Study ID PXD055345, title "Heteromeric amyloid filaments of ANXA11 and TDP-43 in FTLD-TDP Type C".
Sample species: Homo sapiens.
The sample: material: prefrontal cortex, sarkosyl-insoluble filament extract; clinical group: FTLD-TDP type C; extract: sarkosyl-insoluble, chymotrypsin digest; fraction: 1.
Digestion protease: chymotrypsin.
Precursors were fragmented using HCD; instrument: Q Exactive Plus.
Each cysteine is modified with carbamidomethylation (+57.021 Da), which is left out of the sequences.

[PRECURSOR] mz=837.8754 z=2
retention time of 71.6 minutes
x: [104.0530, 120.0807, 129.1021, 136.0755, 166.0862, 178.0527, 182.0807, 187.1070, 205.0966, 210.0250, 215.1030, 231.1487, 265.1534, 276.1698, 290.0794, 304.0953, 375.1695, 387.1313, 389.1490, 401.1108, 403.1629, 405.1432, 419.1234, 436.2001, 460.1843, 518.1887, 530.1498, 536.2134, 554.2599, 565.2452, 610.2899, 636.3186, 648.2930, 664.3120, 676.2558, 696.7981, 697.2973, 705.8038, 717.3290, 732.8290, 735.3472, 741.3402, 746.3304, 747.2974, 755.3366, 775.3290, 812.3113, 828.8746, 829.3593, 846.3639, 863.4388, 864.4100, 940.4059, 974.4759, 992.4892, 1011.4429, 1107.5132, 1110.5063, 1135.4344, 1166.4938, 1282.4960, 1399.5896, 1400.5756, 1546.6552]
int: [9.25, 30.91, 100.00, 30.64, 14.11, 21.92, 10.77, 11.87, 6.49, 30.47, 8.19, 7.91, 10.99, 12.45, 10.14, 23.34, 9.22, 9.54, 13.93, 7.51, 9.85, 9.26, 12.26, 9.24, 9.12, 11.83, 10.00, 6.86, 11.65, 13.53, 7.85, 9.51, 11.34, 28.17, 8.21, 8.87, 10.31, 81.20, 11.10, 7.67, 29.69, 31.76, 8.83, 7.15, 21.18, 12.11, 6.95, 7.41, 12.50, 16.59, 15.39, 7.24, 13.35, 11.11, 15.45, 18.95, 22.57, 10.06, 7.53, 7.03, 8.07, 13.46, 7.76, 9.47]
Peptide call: KFCEVAKEN[+0.9840]GMDVF (99%)
Modified residues: deamidation on N9 | Elemental formula: C73H111N17O24S2 | Monoisotopic mass: 1673.7429 Da | Error: -4.0 ppm | Intensity explained: 59% | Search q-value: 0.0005 | Protein match: Pyruvate carboxylase, mitochondrial (PC, P11498) | Location: 661-674 | Species: Homo sapiens
Annotation:
m/z 104.0530: imm M
m/z 120.0807: imm F
m/z 166.0862: y1
m/z 187.1070: int(DV-CO)
m/z 215.1030: int(DV)
m/z 265.1534: y2
m/z 276.1698: b2
m/z 290.0794: int(CE)
m/z 304.0953: int(N[+0.9840]GM)
m/z 389.1490: int(CEV)
m/z 403.1629: int(GMDV)
m/z 419.1234: int(N[+0.9840]GMD)
m/z 436.2001: b3
m/z 460.1843: int(CEVA)
m/z 536.2134: int(FCEV)
m/z 554.2599: b9++
m/z 565.2452: b4
m/z 636.3186: a5
m/z 648.2930: b11++
m/z 664.3120: b5
m/z 696.7981: b12-H2O++
m/z 697.2973: b12-NH3++
m/z 705.8038: b12++
m/z 735.3472: b6
m/z 746.3304: b13-H2O++
m/z 755.3366: b13++
m/z 812.3113: y7
m/z 828.8746: precursor-H2O++
m/z 829.3593: precursor-NH3++
m/z 863.4388: b7
m/z 940.4059: y8
m/z 974.4759: b8-H2O
m/z 992.4892: b8
m/z 1011.4429: y9
m/z 1107.5132: b9
m/z 1110.5063: y10
m/z 1399.5896: y12
m/z 1546.6552: y13